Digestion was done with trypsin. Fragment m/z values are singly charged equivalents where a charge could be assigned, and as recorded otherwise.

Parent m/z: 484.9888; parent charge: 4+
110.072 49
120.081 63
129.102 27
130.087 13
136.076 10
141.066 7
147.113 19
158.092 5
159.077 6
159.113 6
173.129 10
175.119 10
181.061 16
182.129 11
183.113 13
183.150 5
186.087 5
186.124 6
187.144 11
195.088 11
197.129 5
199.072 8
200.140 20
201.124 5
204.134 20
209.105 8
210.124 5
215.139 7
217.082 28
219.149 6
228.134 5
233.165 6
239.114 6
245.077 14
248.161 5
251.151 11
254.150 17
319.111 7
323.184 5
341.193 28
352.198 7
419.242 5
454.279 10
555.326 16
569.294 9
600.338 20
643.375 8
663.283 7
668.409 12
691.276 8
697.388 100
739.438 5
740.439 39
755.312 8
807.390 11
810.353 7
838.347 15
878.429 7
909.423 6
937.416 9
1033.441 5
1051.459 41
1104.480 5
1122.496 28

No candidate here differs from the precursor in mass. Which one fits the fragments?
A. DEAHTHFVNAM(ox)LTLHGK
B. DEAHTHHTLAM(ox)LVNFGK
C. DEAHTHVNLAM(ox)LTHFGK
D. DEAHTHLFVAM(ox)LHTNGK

A
Count of matched b and y ions: 12 for A, 4 for B, 4 for C and 4 for D.

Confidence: secure, 99%
Peak assignments: 147.113 y1 | 204.134 y2 | 341.193 y3 | 454.279 y4 | 555.326 y5 | 668.409 y6 | 245.077 b2 | 691.276 b6 | 838.347 b7 | 937.416 b8 | 1051.459 b9 | 1122.496 b10 | 129.102 y1-18 | 130.087 y1-17 | 186.124 y2-18 | 323.184 y3-18 | 1033.441 b9-18 | 1104.480 b10-18 | 217.082 a2 | 663.283 a6 | 810.353 a7 | 909.423 a8 | 158.092 internal-NA-28 | 186.087 internal-NA | 187.144 internal-LT-28 | 195.088 internal-HG | 197.129 internal-LT-18 | 209.105 internal-AH | 215.139 internal-LT | 239.114 internal-HT | 251.151 internal-LH | 352.198 internal-TLH | 110.072 H immonium | 120.081 F immonium